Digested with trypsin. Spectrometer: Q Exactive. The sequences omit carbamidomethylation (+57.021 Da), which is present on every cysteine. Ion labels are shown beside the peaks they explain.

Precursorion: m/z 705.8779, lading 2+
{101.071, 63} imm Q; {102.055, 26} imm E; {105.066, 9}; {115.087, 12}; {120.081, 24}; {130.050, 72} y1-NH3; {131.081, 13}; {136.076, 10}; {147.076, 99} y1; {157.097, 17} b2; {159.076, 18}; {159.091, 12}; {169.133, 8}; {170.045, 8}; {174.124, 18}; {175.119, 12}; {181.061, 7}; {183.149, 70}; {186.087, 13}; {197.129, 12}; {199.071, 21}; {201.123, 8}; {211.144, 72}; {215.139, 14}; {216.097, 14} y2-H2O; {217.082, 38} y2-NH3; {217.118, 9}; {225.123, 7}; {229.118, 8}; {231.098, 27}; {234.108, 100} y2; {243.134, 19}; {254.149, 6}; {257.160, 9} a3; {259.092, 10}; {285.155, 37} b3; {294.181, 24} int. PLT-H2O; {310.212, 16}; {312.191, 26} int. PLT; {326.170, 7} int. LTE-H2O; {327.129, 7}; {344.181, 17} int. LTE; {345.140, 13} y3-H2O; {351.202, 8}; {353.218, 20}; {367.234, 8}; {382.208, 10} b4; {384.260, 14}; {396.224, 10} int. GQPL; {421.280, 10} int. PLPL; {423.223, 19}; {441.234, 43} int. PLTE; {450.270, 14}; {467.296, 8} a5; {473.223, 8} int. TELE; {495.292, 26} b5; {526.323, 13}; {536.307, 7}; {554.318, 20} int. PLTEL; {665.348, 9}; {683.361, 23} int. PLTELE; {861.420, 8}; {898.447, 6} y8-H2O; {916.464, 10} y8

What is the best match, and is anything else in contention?
VGQPLPLTELESQ - 0.99

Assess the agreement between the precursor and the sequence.
Calculation gives m/z 705.8774, hence an error of +0.7 ppm.